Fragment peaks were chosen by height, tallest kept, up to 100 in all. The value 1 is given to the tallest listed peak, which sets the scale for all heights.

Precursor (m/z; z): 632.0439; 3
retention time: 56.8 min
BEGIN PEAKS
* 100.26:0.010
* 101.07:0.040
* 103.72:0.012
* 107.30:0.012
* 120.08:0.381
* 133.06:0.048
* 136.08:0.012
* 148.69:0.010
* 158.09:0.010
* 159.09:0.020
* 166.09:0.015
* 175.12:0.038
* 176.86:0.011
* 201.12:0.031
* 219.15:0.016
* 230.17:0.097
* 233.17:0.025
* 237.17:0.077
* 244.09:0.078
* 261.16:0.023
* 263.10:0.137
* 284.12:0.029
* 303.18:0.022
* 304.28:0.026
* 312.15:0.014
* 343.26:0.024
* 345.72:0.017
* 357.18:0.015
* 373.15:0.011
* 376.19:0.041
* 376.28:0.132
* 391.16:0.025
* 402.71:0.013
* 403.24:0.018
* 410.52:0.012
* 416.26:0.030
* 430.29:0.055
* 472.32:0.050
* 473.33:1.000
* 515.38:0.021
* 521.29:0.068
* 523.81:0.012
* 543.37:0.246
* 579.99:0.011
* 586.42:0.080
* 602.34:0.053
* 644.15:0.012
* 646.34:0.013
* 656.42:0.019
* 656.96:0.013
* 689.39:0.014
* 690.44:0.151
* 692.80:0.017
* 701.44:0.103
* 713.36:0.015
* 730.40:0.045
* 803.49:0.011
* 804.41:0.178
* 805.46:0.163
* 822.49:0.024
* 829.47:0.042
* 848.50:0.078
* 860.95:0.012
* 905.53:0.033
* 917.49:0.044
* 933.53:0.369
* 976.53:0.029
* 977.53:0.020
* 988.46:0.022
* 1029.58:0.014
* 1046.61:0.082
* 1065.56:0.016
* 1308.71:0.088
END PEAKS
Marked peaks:
376.28 y1 +K[TMT6plex]
473.33 y2 +P
237.17 y2^2
586.42 y3 +I
701.44 y4 +D
848.50 y5 +F
343.26 b1 +[TMT6plex]-L
430.29 b2 +S
543.37 b3 +I
690.44 b4 +F
805.46 b5 +D
933.53 b6 +Q
1046.61 b7 +L
1308.71 b9 +FD
1029.58 b7-NH3
515.38 a3
905.53 a6
201.12 internal SI
233.17 internal IF-CO
244.09 internal DQ
261.16 internal IF
263.10 internal FD
376.19 internal IFD
391.16 internal FDQ
101.07 imm(Q)
120.08 imm(F)
230.17 whole tag
ID: [TMT6plex]-LSIFDQLFDIPK[TMT6plex]
Conf.: confident
Elemental formula: C85[13C]8H146N16[15N]2O23; Monoisotopic mass: 1893.1017 Da; Precursor error: +4.3 ppm; Intensity explained: 76%; Bonds covered: 11 of 11; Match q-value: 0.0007

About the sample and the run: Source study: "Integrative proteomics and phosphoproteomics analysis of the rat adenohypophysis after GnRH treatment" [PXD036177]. organism=Rattus norvegicus. The sample: material: adenohypophysis; multiplexed conditions: negative control and GnRH (gonadorelin) treated. Protease for the digest: trypsin. The peptide ions were fragmented by HCD; the mass spectrometer was Q Exactive HF.